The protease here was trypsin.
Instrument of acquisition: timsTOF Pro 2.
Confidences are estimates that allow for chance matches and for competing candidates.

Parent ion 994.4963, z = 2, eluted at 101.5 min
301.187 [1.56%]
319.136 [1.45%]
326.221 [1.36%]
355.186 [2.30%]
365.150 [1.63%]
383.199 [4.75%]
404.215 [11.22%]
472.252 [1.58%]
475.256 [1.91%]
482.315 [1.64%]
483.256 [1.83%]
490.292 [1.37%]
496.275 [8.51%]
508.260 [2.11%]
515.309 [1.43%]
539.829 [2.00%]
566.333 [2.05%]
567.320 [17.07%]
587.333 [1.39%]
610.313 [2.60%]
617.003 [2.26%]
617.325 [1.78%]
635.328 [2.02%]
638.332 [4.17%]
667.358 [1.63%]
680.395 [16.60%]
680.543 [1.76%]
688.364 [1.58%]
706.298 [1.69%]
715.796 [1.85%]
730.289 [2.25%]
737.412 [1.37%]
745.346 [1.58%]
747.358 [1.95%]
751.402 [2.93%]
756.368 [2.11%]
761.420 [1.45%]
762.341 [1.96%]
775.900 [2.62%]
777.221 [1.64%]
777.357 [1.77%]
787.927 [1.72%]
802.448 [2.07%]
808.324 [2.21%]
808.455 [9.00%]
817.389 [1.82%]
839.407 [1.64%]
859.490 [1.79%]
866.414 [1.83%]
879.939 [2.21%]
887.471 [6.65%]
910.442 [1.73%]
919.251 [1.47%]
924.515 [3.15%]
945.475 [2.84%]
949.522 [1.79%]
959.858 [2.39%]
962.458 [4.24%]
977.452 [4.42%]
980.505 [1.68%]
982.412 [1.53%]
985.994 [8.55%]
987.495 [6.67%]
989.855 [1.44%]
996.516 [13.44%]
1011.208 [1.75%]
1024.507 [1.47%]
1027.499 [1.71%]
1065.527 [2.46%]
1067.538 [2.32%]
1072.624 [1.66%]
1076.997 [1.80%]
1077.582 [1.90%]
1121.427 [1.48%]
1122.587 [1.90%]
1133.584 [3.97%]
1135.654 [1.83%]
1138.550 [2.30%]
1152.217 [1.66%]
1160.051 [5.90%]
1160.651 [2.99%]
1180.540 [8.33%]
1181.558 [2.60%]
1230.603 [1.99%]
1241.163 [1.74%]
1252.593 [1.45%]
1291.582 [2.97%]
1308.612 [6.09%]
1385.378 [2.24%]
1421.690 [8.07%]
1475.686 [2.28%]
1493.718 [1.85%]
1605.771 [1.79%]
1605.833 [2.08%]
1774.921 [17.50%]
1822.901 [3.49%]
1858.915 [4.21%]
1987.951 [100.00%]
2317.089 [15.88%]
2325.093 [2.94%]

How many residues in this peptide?
It has 19 residues.

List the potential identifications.
VDPALALQDAQDLYAAGEK [high, 99%]

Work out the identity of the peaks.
{"383.20": "b4", "404.22": "y4", "475.26": "y5", "496.28": "b5", "567.32": "b6", "680.40": "b7", "751.40": "y7", "808.46": "b8", "866.41": "y8", "887.47": "y17^2", "977.45": "y9-NH3", "985.99": "precursor-NH3^2", "1065.53": "y10", "1122.59": "b11", "1180.54": "y11", "1291.58": "y12-NH3", "1308.61": "y12", "1421.69": "y13", "1475.69": "y14-NH3", "1605.83": "y15"}

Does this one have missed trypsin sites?
No.